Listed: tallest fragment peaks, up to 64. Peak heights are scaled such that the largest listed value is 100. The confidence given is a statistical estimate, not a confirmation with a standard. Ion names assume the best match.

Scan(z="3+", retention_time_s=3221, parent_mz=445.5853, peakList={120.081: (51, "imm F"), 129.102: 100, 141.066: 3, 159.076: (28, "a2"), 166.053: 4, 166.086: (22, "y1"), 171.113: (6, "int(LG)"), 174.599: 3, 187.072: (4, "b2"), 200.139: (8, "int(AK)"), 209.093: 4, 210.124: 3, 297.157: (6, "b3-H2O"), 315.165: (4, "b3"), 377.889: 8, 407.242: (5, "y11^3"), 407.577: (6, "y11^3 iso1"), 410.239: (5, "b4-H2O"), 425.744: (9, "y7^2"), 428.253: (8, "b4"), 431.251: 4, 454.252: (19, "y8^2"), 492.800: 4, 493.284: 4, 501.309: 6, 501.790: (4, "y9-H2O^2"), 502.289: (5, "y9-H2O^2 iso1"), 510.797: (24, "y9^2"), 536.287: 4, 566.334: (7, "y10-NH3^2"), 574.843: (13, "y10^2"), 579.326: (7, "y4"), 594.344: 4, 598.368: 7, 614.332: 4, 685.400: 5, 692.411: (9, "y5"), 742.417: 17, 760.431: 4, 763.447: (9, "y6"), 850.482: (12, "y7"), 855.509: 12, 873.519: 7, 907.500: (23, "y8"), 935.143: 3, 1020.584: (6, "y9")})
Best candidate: DAKLGSAIREKF
Match probability: 99%
Modified residues: none | Elemental formula: C59H99N17O18 | Theoretical neutral mass: 1333.7354 Da | Intensity explained: 59% | Cleavages seen: 9 of 11 | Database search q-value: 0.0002 | From protein: Nucleolar protein 58 (LOC113501219, A0A7E5WD37) | Residues: 92-103 | Protein's organism: Trichoplusia ni | Order not shown by the fragments: R9-K11

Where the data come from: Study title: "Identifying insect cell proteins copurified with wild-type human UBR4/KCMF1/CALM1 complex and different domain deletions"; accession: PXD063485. This sample is of Trichoplusia ni origin. Sample conditions: strain: High Five cells; material: purified recombinant human UBR4/KCMF1/CALM1 complex with copurified insect proteins; extract: HisTrap affinity and size-exclusion purification. Proteolytic enzyme: Asp-N. Mass spectrometer: Orbitrap Exploris 480. Fragmentation method: HCD.